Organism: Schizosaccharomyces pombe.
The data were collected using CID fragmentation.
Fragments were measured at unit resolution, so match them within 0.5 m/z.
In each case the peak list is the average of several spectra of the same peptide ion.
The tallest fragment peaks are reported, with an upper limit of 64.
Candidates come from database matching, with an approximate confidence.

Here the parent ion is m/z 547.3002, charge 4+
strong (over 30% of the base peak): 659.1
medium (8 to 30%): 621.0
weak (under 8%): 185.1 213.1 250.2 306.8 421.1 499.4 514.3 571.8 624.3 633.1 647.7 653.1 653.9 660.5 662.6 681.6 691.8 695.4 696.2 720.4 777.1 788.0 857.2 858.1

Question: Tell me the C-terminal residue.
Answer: Arginine, written R.

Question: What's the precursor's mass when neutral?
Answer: 2185.172 Da, the result of (m/z minus 1.00728) times 4.

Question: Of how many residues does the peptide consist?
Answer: 18 residues long.

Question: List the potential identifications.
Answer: {"LVNFC[Carbamidomethyl]LHYIADLDIPVKR": "very high, 99%"}

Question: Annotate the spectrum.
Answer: y4 at 499.4, y5^2+ at 306.8, y7^2+ at 421.1, y14^2+ at 857.2, y15^3+ at 621.0, y16^3+ at 659.1, y17^3+ at 691.8, b2 at 213.1, b13^2+ at 788.0, a2 at 185.1

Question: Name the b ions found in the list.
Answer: b2 and b13.

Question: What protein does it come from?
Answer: Phosphomannomutase (pmm1, Q9UTJ2), residues 109 to 126.